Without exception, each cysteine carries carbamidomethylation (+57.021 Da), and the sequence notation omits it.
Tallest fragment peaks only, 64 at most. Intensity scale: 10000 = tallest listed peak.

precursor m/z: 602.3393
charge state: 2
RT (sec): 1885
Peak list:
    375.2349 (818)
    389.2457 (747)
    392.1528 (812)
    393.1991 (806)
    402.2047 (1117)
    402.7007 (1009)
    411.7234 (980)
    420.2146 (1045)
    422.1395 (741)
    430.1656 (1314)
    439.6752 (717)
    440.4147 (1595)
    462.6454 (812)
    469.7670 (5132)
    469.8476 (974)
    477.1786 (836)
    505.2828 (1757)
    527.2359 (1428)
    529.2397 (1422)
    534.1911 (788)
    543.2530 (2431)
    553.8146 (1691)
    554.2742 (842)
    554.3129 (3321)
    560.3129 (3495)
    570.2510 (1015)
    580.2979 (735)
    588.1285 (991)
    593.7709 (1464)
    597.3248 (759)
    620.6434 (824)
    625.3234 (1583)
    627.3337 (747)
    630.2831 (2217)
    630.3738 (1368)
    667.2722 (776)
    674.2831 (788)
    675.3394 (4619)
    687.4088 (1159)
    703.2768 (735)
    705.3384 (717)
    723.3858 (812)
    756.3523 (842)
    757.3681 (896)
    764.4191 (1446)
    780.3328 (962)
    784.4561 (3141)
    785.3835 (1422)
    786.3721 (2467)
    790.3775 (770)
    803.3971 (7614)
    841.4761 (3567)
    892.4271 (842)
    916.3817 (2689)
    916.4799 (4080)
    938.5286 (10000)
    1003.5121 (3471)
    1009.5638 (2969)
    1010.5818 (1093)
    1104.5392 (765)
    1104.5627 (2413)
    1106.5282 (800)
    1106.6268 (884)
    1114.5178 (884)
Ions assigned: 389.25 [y(3)+]; 402.20 [b(5)-H2O+]; 420.21 [b(5)+]; 469.77 [y(9)++]; 505.28 [y(10)++]; 553.81 [y(11)++]; 687.41 [y(6)+]; 784.46 [y(7)+]; 841.48 [y(8)+]; 916.48 [b(10)+]; 938.53 [y(9)+]; 1009.56 [y(10)+]; 1106.63 [y(11)+]
ID: PPAPGPGQLTLR 99%
Mods: none; Molecular formula: C54H90N16O15; Theoretical neutral mass: 1202.6772 Da; Explained intensity: 33%; Bond coverage: 8 of 11; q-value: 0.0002; Precursor neutral mass: 1202.664 Da; Stretches of unproven order: G7-L9, L11-R12

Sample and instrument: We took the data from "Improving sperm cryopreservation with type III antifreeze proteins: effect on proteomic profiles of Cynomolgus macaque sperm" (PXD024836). Proteins were proteolysed with trypsin. Mass spectrometer: timsTOF Pro.